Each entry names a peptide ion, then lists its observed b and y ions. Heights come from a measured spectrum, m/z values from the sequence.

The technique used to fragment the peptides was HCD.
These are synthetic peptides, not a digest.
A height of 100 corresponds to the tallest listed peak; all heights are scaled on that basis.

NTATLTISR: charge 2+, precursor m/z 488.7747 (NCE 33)
175.12; 16 = y1
216.10; 45 = b2
262.15; 7 = y2
287.14; 7 = b3
295.19; 1 = y5^2
375.24; 13 = y3
388.18; 2 = b4
476.28; 56 = y4
589.37; 42 = y5
690.41; 93 = y6
761.45; 100 = y7
862.50; 5 = y8

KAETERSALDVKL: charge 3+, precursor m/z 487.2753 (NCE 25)
132.10; 7 = y1
200.14; 2 = b2
260.20; 8 = y2
329.18; 1 = b3
358.19; 1 = b6^2
359.27; 33 = y3
437.22; 1 = b8^2
451.28; 1 = y8^2
474.29; 1 = y4
493.77; 2 = b9^2
551.28; 100 = b10^2
566.32; 3 = y10^2
600.81; 42 = b11^2
630.84; 8 = y11^2
664.86; 12 = b12^2
666.36; 23 = y12^2
1101.55; 1 = b10
1200.62; 1 = b11

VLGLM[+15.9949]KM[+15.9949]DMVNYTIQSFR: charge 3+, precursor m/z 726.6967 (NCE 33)
175.12; 38 = y1
213.16; 55 = b2
270.18; 36 = b3
322.19; 11 = y2
383.27; 6 = b4
409.22; 31 = y3
526.25; 6 = b9^2
537.28; 64 = y4
650.36; 63 = y5
751.41; 100 = y6
914.47; 53 = y7
920.46; 6 = b8
983.47; 7 = y16^2
1028.52; 61 = y8
1051.50; 11 = b9
1127.58; 21 = y9
1795.82; 5 = y14

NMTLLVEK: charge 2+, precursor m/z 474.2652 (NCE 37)
147.11; 92 = y1
246.09; 28 = b2
276.16; 99 = y2
375.22; 100 = y3
488.31; 73 = y4
601.39; 50 = y5
702.44; 71 = y6
833.48; 6 = y7

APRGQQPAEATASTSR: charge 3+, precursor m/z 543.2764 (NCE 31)
169.10; 14 = b2
175.12; 3 = y1
255.64; 6 = b5^2
262.15; 3 = y2
311.66; 5 = y6^2
319.67; 20 = b6^2
325.20; 1 = b3
363.20; 7 = y3
368.20; 37 = b7^2
403.72; 29 = b8^2
450.23; 41 = y4
468.24; 20 = b9^2
495.75; 21 = y10^2
503.76; 8 = b10^2
510.28; 20 = b5
521.27; 48 = y5
554.28; 3 = b11^2
622.32; 62 = y6
638.34; 100 = b6
693.35; 72 = y7
735.39; 2 = b7
778.89; 2 = y15^2
806.43; 15 = b8
822.40; 89 = y8
893.43; 17 = y9
935.47; 12 = b9
990.49; 24 = y10
1006.51; 5 = b10

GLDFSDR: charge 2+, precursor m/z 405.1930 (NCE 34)
171.11; 26 = b2
175.12; 100 = y1
286.14; 6 = b3
290.15; 4 = y2
377.18; 25 = y3
524.25; 59 = y4
639.27; 81 = y5

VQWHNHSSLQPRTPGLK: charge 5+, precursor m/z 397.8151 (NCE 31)
147.11; 60 = y1
228.13; 24 = b2
260.20; 11 = y2
317.22; 10 = y3
384.74; 100 = y7^2
401.69; 12 = b6^2
414.27; 13 = y4
445.21; 9 = b7^2
488.72; 18 = b8^2
548.83; 3 = y10^2
592.34; 5 = y11^2
768.47; 13 = y7

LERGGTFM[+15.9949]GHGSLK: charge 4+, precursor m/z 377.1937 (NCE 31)
147.11; 100 = y1
228.63; 1 = b4^2
243.13; 5 = b2
260.20; 14 = y2
271.16; 35 = y5^2
299.67; 24 = y6^2
307.67; 3 = b6^2
347.23; 10 = y3
373.19; 21 = y7^2
399.24; 3 = b3
404.25; 72 = y4
421.88; 16 = y12^3
446.72; 14 = y8^2
464.89; 76 = y13^3
483.23; 32 = b9^2
513.28; 17 = b5
541.31; 47 = y5
554.27; 9 = y11^2
598.33; 91 = y6
614.33; 17 = b6
623.79; 15 = b12^2
745.37; 18 = y7
761.39; 6 = b7

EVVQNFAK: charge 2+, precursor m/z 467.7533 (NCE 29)
147.11; 16 = y1
218.15; 14 = y2
229.12; 22 = b2
304.16; 5 = y5^2
353.70; 28 = y6^2
365.22; 14 = y3
479.26; 52 = y4
607.32; 79 = y5
706.39; 100 = y6
717.36; 3 = b6

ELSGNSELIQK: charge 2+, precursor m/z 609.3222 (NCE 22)
147.11; 59 = y1
243.13; 66 = b2
275.17; 65 = y2
330.17; 10 = b3
388.26; 37 = y3
488.26; 65 = y9^2
501.23; 11 = b5
501.34; 16 = y4
544.80; 9 = y10^2
630.38; 19 = y5
717.41; 43 = y6
831.46; 24 = y7
888.48; 31 = y8
975.51; 100 = y9

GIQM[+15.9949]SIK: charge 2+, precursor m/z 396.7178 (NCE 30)
147.11; 30 = y1
171.11; 32 = b2
260.20; 10 = y2
299.17; 4 = b3
311.67; 7 = y5^2
347.23; 26 = y3
368.21; 5 = y6^2
446.21; 1 = b4
494.26; 31 = y4
622.32; 100 = y5

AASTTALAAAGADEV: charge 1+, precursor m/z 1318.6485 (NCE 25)
432.21; 6 = b5
490.21; 4 = y5
503.25; 20 = b6
561.25; 15 = y6
616.33; 51 = b7
632.29; 35 = y7
687.37; 82 = b8
703.33; 36 = y8
758.40; 100 = b9
816.41; 20 = y9
829.44; 65 = b10
886.46; 34 = b11
887.45; 8 = y10
957.50; 24 = b12
1072.53; 22 = b13
1089.54; 4 = y12
1201.57; 21 = b14

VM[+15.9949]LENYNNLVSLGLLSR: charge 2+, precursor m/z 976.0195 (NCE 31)
175.12; 17 = y1
247.11; 86 = b2
262.15; 23 = y2
360.20; 31 = b3
375.24; 26 = y3
488.32; 9 = y4
489.24; 16 = b4
545.34; 61 = y5
603.28; 8 = b5
658.42; 19 = y6
745.46; 100 = y7
766.34; 8 = b6
844.53; 57 = y8
957.61; 28 = y9
1071.65; 32 = y10
1185.69; 51 = y11
1348.76; 25 = y12
1462.80; 34 = y13
1591.84; 19 = y14
1704.93; 20 = y15

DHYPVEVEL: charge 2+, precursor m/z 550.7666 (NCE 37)
132.10; 36 = y1
253.09; 74 = b2
416.16; 100 = b3
513.21; 6 = b4
612.28; 17 = b5
741.32; 34 = b6
840.39; 7 = b7